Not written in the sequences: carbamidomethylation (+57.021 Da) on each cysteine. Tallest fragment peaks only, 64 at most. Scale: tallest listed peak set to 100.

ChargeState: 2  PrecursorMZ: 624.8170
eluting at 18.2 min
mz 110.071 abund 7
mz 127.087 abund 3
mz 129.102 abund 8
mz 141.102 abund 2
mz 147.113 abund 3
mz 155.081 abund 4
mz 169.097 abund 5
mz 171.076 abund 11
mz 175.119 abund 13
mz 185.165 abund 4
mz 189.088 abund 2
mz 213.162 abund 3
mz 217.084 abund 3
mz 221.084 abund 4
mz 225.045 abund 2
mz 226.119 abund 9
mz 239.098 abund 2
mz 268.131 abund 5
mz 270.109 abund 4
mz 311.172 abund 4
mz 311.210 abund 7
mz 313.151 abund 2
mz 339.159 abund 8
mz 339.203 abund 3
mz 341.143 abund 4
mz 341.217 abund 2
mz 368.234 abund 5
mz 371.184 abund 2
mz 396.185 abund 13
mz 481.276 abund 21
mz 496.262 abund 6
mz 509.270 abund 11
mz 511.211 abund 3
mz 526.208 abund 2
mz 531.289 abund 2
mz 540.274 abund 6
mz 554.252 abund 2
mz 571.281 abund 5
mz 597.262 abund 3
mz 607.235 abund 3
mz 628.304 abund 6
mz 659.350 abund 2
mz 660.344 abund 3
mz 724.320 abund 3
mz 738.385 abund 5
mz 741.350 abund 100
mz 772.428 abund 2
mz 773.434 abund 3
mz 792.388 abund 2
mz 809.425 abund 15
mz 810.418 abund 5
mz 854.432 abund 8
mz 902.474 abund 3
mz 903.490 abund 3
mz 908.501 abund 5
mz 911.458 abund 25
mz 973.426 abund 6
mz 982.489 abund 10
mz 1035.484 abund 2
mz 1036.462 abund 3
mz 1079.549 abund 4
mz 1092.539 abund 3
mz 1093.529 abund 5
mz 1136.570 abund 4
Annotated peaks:
immonium H	110.07
y1	175.12
b3	270.11
a4	313.15
b4	341.14
y4	496.26
y6	738.39
y7-NH3	792.39
y7	809.43
y8	908.50
Suggested sequence: DGPAVALEPSHR
Reliability: 90%
Chemical formula: C53H85N17O18
Calculated monoisotopic mass: 1247.6258 Da
Intensity explained: 15%
Cleavages seen: 6 of 11
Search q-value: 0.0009
Protein match: Coiled-coil domain containing 9 (CCDC9, F6QX85)
Taxon: Bos taurus
Residues the ladder does not order: D1-P3, L7-E8, P9-H11

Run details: Sample origin: Bos taurus. Digestion was done with trypsin. Instrument: Q Exactive HF; fragmentation: HCD.